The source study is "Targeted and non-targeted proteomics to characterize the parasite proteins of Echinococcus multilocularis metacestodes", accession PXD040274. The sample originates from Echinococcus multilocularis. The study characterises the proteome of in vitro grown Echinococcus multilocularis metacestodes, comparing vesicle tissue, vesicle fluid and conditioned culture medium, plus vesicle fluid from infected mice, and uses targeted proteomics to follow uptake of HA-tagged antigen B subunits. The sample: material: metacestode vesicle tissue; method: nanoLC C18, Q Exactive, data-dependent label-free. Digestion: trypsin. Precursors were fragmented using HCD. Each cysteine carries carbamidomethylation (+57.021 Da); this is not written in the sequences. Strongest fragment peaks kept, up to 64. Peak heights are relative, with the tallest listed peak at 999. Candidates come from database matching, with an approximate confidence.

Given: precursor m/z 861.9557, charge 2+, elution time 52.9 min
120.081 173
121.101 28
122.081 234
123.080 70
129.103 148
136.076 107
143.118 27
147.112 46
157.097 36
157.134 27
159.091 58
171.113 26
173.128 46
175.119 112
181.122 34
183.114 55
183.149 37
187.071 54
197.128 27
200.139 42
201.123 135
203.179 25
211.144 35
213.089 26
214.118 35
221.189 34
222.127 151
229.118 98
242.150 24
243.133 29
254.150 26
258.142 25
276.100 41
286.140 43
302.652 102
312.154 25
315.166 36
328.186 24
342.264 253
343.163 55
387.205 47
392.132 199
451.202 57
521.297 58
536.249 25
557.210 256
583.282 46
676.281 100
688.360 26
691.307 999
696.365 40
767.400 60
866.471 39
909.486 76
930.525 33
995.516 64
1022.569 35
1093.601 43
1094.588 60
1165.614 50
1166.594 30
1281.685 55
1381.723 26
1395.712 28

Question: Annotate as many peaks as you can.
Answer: y1 +R = 175.12; y5 = 583.28; y6 +I = 696.37; y7 +A = 767.40; y8 +V = 866.47; y9 +E = 995.52; y10 +V = 1094.59; y11 +A = 1165.61; y13 +TE = 1395.71; b2 +EV = 229.12; b3 +V = 328.19; a2 = 201.12; imm. Y = 136.08

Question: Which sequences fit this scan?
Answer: EVVTEAVEVAISTGYR (confidence 90%)